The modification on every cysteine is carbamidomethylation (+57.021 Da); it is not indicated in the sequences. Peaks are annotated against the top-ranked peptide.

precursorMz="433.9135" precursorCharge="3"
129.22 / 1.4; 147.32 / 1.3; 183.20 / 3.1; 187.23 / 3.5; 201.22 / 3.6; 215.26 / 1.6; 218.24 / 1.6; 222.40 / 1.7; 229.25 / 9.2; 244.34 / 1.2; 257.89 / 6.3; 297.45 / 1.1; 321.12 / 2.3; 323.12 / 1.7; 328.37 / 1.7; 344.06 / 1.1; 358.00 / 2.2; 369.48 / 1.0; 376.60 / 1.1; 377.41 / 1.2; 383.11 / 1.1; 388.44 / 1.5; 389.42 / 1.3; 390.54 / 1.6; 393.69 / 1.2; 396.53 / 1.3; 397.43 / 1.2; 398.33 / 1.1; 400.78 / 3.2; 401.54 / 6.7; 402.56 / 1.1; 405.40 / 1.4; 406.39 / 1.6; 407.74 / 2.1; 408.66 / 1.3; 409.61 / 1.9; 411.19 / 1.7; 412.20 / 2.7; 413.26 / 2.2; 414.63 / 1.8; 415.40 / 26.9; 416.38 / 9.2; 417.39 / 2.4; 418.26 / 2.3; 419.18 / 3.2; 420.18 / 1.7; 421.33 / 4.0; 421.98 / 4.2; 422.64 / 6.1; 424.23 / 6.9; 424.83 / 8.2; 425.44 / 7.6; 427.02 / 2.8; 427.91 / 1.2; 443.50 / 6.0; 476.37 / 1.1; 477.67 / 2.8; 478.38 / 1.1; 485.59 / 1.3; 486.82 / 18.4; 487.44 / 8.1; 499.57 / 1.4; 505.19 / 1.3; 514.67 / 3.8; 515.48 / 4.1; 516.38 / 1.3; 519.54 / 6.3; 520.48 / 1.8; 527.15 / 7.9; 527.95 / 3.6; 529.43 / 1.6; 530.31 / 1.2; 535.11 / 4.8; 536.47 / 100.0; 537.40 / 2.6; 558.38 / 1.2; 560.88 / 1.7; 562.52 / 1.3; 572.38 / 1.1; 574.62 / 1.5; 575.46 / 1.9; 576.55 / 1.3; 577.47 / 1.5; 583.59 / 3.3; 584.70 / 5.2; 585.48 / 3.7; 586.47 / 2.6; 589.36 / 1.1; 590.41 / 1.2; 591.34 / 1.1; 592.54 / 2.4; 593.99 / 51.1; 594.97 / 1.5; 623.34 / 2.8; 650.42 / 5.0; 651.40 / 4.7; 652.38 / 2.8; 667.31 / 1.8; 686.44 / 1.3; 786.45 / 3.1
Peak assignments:
  486.82 y10^2+
  536.47 y11^2+
  593.99 y12^2+
  229.25 b2
  415.40 b4
  786.45 b8
  425.44 y4-18
  201.22 a2
  416.38 b4 13C
Sequence: IDVSAKGDAPAKK, 0.99
Mods: none
Chemical formula: C56H98N16O19
Calculated mass: 1298.7194 Da
Bonds covered: 5 of 12
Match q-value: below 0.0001
Measured neutral mass: 1298.719 Da
Order not shown by the fragments: A5-D8, A9-K13

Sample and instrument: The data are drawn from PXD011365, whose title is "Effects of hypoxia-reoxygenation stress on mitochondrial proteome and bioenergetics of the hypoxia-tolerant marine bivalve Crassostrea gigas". Biological source: Magallana gigas. Sample details: material: gill mitochondria; extract: phosphoprotein-enriched mitochondrial proteins. Proteolysis: trypsin. Fragment tolerance: 0.5 m/z.